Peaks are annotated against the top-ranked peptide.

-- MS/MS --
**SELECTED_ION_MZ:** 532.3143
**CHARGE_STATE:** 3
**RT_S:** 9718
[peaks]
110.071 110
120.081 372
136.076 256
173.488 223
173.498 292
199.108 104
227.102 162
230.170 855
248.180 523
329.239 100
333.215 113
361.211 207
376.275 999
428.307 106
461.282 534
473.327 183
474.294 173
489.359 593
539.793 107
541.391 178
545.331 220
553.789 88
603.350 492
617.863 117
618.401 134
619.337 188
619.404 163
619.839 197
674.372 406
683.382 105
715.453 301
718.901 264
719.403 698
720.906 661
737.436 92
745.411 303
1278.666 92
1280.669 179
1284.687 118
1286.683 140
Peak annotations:
376.275	y1 +K[TMT6plex]
489.359	y2 +L
737.436	y4 +PE[Cation:Na]
461.282	y6^2 +AI
617.863	y9^2 +IAE
361.211	b1 +[TMT6plex]-M
474.294	b2 +I
545.331	b3 +A
674.372	b4 +E
745.411	b5 +A
333.215	a1
230.170	whole tag
Rank 1: [TMT6plex]-MIAEAIPELK[TMT6plex] + a sodium ion in place of a proton (+21.982 Da) (site open) 0.90

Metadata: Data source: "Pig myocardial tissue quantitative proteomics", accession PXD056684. The sample was prepared from Sus scrofa domesticus. Sample details: strain: Large White; material: myocardial tissue. Cleaved with trypsin. Mass spectrometer: Orbitrap Fusion. Fragmentation method: HCD.